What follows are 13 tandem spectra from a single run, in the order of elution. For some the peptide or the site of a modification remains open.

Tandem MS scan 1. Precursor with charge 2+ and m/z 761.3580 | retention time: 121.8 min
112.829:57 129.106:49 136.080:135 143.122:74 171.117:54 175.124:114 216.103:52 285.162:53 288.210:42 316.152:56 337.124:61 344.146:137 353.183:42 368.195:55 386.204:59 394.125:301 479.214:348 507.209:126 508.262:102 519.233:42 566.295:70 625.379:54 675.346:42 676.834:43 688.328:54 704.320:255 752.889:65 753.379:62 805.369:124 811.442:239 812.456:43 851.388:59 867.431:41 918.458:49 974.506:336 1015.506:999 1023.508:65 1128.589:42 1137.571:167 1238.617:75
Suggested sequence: YN(deam)DIPLTPSESER
Certainty: highly likely
Explained intensity: 51%
Order taken from the database: Y1-D3, P8-R13
Ion assignments: N(deam)DI internal (344.15) | b3 (394.13) | a4 (479.21) | b4 (507.21) | y9^2+ (508.26) | y6 (704.32) | y7 (805.37) | y8 (918.46) | y9 (1015.51) | y10 (1128.59)

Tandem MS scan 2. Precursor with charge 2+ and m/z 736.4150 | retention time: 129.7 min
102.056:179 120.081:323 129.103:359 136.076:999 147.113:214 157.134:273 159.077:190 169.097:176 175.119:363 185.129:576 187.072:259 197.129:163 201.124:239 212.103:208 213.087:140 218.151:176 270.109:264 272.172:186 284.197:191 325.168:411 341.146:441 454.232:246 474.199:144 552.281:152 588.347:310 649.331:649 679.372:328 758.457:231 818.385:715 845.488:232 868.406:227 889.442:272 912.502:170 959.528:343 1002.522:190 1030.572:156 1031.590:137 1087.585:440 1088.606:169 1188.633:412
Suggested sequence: ALVTGANSGLGLATAR
Certainty: almost certain
Explained intensity: 30%
Order taken from the database: A1-L2, G9-L10, G11-A15
Ion assignments: a2 (157.13) | y1 (175.12) | b2 (185.13) | b3 (284.20) | y6 (588.35) | y8 (758.46) | y9 (845.49) | y10 (959.53) | y11 (1030.57) | y12 (1087.59) | y13 (1188.63)

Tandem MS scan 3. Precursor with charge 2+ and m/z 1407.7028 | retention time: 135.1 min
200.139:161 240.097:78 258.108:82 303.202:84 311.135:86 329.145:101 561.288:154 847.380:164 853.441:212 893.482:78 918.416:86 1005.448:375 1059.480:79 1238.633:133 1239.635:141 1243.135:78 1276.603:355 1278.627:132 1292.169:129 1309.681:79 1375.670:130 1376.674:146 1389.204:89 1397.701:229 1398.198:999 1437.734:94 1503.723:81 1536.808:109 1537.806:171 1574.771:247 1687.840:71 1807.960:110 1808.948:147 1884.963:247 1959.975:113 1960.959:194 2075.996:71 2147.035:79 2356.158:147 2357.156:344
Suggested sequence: EQAKPIADSNAIAQVGTISAGNDEEVGK selected as M+2
Certainty: almost certain
Explained intensity: 80%
Order taken from the database: E1-Q2, P5-D8, S9-A11, G16-I18, G21-D23, V26-K28
Ion assignments: AK internal (200.14) | b2-H2O (240.10) | b2 (258.11) | y3 (303.20) | b3-H2O (311.14) | b3 (329.15) | y5 (561.29) | y8 (847.38) | b8 (853.44) | y9 (918.42) | y10 (1005.45) | b12 (1238.63) | b12 13C (1239.64) | y13 (1276.60) | b13 (1309.68) | y14 (1375.67) | y14 13C (1376.67) | precursor-H2O^2+ (1397.70) | precursor-NH3^2+ (1398.20) | b14 (1437.73) | y15 (1503.72) | b15 (1536.81) | b15 13C (1537.81) | y16 (1574.77) | y17 (1687.84) | b18 (1807.96) | y20 (1959.98) | y24 (2356.16) | y24 13C (2357.16)

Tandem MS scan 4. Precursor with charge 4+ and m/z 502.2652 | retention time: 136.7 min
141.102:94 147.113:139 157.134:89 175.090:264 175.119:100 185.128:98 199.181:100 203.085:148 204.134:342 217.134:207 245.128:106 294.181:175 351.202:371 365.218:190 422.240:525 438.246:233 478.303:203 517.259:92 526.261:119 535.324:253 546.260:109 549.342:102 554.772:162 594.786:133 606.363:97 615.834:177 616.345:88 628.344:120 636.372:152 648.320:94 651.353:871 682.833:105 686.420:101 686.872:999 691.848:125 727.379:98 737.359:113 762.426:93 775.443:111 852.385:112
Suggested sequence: EAVRPSDDK(cam)APFSALAFK
Certainty: less likely
Ion assignments: y1 (147.11) | y2 (294.18) | y3 (365.22) | b4-H2O (438.25) | y4 (478.30) | y5 (549.34) | b10-H2O^2+ (554.77) | y6 (636.37) | b7-H2O (737.36) | b8-H2O (852.39)

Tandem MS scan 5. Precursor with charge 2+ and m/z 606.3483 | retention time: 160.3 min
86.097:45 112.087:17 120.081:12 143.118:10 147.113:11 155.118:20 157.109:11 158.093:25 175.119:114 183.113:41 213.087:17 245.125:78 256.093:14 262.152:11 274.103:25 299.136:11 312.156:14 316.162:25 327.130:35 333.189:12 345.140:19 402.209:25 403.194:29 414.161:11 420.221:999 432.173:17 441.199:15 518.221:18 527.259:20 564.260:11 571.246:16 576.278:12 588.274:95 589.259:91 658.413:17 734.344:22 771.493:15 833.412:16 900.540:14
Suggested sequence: (+26)-VGEEIEIVGIK
Certainty: about even
Ion assignments: imm. L/I (86.10) | y1 (147.11) | a2 (155.12) | b2 (183.11) | b3 (312.16) | b4 (441.20) | y6 (658.41) | y7 (771.49) | y8 (900.54)

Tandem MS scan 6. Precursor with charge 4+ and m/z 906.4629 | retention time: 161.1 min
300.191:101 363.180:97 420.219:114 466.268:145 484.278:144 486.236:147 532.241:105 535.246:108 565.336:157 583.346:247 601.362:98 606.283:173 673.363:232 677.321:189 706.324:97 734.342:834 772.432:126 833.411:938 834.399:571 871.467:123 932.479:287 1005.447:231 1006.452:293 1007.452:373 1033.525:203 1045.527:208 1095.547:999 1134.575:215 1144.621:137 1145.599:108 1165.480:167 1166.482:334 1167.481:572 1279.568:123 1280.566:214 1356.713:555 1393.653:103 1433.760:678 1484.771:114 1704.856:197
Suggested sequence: FVQ(deam)AGSEVSALLGRM(ox)PSAVGYQPTLGTDVGALQER selected as M+1
Certainty: less likely
Next best: FVQAGSEVSALLGRM(ox)PSAVGYQPTLGTDVGALQER selected as M+2 [less likely]
The 1 Da shift has two readings: isotope or deamidation.
Ion assignments for the leading candidate: b5-H2O (486.24) | y6 (673.36) | y7 (772.43) | y10 (1045.53) | y13 (1356.71) | y14 (1484.77) | y16 (1704.86)

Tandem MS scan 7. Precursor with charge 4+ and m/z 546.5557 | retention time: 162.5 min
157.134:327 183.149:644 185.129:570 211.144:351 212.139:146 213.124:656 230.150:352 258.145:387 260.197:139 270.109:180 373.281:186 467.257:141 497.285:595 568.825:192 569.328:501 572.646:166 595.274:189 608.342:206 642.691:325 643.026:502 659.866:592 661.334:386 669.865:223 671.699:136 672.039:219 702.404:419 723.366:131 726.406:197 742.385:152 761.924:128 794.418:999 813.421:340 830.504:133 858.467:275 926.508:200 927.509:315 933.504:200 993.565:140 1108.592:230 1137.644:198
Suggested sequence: (cam)-LSPIKPGDPIDYKDVDLLK
Certainty: more likely than not
Ion assignments: PI-CO internal (183.15) | PI internal (211.14) | a2 (230.15) | b2 (258.15) | y2 (260.20) | PGD internal (270.11) | y3 (373.28) | y8^2+ (497.29) | y15^3+ (572.65) | PGDPID internal (595.27) | PIKPGD internal (608.34) | y17^3+ (642.69) | y17^3+ 13C (643.03) | y11^2+ (659.87) | y18^3+ (671.70) | y18^3+ 13C (672.04) | y6 (702.40) | y14^2+ (794.42) | y7 (830.50) | y15^2+ (858.47) | y8 (993.57) | y9 (1108.59)

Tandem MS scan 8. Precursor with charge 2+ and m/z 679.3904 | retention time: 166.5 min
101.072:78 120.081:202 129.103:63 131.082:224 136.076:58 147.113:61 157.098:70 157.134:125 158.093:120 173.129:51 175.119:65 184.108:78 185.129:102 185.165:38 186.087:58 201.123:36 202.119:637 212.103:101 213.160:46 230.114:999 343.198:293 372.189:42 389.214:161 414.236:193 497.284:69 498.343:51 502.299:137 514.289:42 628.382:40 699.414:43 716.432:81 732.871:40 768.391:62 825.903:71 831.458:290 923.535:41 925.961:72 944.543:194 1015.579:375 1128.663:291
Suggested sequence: (cam)-TAIAIDTILNQK
Certainty: about even
Next best: (cam)-TAIAIDTIINQK [less likely]
These differ only by I and L, which have the same mass.
Ion assignments for the leading candidate: imm. Q (101.07) | y1-H2O (129.10) | a1 (131.08) | y1 (147.11) | AI-CO internal (157.13) | AI internal (185.13) | a2 (202.12) | b2-H2O (212.10) | b2 (230.11) | b3 (343.20) | y3-NH3 (372.19) | y3 (389.21) | b4 (414.24) | y4 (502.30) | y6 (716.43) | y7 (831.46) | y8 (944.54) | y9 (1015.58) | y10 (1128.66)

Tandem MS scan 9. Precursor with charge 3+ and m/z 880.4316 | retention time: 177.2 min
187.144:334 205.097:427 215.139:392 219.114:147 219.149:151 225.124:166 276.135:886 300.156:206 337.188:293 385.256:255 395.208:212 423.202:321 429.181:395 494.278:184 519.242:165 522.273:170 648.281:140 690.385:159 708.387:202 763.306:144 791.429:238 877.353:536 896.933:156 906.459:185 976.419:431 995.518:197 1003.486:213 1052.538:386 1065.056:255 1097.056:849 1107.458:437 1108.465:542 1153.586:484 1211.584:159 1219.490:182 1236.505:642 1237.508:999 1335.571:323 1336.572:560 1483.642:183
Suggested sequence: ELGM(ox)PIIMHDFITGGFTANTGWSK
Certainty: about even
Ion assignments: a2 (215.14) | b2-H2O (225.12) | b3 (300.16) | b4-H2O (429.18) | y20^2+ (1097.06)

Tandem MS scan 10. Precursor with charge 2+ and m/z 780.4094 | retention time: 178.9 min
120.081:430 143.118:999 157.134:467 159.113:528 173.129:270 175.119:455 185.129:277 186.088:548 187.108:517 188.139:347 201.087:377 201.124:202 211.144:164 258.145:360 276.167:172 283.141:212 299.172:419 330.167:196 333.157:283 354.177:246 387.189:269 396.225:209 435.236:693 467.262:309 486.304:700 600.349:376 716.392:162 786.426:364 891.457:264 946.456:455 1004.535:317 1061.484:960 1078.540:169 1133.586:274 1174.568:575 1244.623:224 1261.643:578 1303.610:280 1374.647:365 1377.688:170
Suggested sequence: (cam)-LQQELDDLLPYR
Certainty: more likely than not
Ion assignments: a1 (143.12) | y1 (175.12) | b2 (299.17) | y3 (435.24) | y7 (891.46) | y8 (1004.54) | y9 (1133.59) | y10-NH3 (1244.62) | y10 (1261.64)

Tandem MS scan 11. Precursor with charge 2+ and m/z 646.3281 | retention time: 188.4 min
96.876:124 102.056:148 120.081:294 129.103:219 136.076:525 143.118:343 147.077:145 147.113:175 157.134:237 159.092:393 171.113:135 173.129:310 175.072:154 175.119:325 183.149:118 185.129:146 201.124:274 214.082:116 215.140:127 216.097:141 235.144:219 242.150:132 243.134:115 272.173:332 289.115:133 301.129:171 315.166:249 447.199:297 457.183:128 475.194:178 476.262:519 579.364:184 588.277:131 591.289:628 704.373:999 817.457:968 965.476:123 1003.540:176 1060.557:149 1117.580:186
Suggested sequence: SSGGWLLDGFPR
Certainty: almost certain
Explained intensity: 61%
Order taken from the database: G9-F10
Ion assignments: imm. F (120.08) | a2 (147.08) | imm. W (159.09) | b2 (175.07) | y1 (175.12) | b3-H2O (214.08) | y2 (272.17) | b4 (289.12) | GGW internal (301.13) | a5 (447.20) | b5-H2O (457.18) | b5 (475.19) | y4 (476.26) | b6 (588.28) | y5 (591.29) | y6 (704.37) | y7 (817.46) | y8 (1003.54) | y9 (1060.56) | y10 (1117.58)

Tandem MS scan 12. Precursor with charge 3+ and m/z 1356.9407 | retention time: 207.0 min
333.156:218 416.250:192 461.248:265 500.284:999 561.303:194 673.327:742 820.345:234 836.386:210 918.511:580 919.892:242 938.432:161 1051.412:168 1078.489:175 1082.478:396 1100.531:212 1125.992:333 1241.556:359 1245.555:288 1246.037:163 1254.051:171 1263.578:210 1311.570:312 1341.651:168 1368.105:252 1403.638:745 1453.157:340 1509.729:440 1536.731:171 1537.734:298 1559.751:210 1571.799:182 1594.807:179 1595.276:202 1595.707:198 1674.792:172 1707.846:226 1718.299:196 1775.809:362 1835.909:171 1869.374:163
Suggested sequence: AGGFDAN(deam)SC(cam)AVLVALDQQSPDIAQGVDEADDHEGDPLDR
Certainty: highly likely
Explained intensity: 50%
Order taken from the database: A1-F4, D5-A6, C9-V11, P20-I22, A23-Q24, G25-D31, H32-D35, P36-R39
Ion assignments: b4 (333.16) | y4 (500.28) | y15^2+ (820.35) | y17^2+ (919.89) | y8 (938.43) | b11 (1051.41) | y20^2+ (1082.48) | y21^2+ (1125.99) | b13-H2O (1245.56) | y23^2+ (1254.05) | b13 (1263.58) | y24^2+ (1311.57) | y25^2+ (1368.11) | y26^2+ (1403.64) | y27^2+ (1453.16) | y31^2+ (1674.79) | y32^2+ (1718.30) | y33^2+ (1775.81)

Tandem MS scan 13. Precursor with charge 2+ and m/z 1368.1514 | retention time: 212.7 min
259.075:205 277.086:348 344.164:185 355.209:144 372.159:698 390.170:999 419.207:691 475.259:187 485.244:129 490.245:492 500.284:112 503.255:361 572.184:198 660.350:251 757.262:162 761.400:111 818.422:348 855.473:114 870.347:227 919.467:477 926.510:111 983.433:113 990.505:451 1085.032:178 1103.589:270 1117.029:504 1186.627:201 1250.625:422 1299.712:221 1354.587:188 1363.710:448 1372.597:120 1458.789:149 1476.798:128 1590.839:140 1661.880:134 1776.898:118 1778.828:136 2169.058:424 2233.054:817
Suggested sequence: EM(ox)LLPDDEDANIIM(diox)LATGTGIAPMR
Certainty: less likely
Next best: EM(ox)LLPDDEDANIIMLATGTGIAPM(diox)R [less likely]
The peaks do not settle the modification site.
Ion assignments for the leading candidate: b2-H2O (259.08) | b2 (277.09) | b3-H2O (372.16) | b3 (390.17) | a4 (475.26) | b4-H2O (485.24) | b4 (503.26) | PDDED internal (572.18) | y21^2+ (1117.03) | y12 (1250.63) | b12-H2O (1354.59) | y13 (1363.71) | b12 (1372.60) | y14-H2O (1458.79) | y14 (1476.80) | y15 (1590.84) | y16 (1661.88) | y17 (1776.90) | y21 (2233.05)

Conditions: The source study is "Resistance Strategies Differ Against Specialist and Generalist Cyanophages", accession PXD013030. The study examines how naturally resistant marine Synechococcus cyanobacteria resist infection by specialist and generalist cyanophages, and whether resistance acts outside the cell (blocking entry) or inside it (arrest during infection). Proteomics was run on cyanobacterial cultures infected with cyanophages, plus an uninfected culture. Conditions of this sample: organism: Synechococcus; treatment: cyanophage infection. Protease used: trypsin. Acquisition details: instrument Q Exactive, fragmentation HCD.